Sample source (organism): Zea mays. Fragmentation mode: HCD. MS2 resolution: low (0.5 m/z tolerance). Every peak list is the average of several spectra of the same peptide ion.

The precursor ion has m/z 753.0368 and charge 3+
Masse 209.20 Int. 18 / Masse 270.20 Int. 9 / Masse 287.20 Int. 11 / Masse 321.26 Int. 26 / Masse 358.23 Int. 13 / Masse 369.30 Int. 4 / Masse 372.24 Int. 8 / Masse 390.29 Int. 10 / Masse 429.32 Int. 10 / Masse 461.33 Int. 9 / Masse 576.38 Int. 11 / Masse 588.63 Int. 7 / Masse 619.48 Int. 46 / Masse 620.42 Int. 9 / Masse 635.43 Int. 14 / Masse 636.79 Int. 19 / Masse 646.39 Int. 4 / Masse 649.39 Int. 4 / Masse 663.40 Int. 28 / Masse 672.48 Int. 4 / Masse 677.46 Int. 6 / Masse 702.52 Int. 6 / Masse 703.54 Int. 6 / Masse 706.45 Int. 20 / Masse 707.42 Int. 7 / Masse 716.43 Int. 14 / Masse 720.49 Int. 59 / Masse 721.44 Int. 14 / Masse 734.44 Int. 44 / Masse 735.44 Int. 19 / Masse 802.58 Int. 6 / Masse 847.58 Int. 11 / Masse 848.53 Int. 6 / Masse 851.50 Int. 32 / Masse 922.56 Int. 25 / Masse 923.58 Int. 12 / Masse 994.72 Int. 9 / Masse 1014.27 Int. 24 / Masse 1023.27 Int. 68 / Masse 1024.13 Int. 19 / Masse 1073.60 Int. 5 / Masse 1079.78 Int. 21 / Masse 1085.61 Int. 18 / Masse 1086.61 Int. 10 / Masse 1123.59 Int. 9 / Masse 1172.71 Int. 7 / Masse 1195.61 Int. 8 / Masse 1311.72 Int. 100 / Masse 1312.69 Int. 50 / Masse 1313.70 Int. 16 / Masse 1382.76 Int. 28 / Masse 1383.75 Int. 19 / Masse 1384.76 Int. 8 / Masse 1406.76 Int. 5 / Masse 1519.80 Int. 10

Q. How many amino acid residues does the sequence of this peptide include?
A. Residue count: 21.

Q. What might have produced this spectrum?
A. VLGTFGYHAPEYAMTGQLSSK
Posterior probability: 99%

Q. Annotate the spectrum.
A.
| m/z | ion |
|---|---|
| 1311.72 | y12 |
| 1023.27 | y19^2+ |
| 720.49 | y7 |
| 1312.69 | y12 13C |
| 619.48 | y6 |
| 851.50 | y8 |
| 663.40 | y18^3+ |
| 1382.76 | y13 |
| 321.26 | y3 |
| 922.56 | y9 |
| 1014.27 | y19-18^2+ |
| 1079.78 | y20^2+ |
| 1383.75 | y13 13C |
| 1085.61 | y10 |
| 721.44 | y7 13C |
| 923.58 | y9 13C |
| 847.58 | a8 |
| 1086.61 | y10 13C |
| 1519.80 | y14 |
| 994.72 | y18^2+ |
| 270.20 | b3 |
| 620.42 | y6 13C |
| 1172.71 | b11 |
| 702.52 | y7-18 |
| 1406.76 | b13 |

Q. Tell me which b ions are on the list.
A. b3, b11 and b13.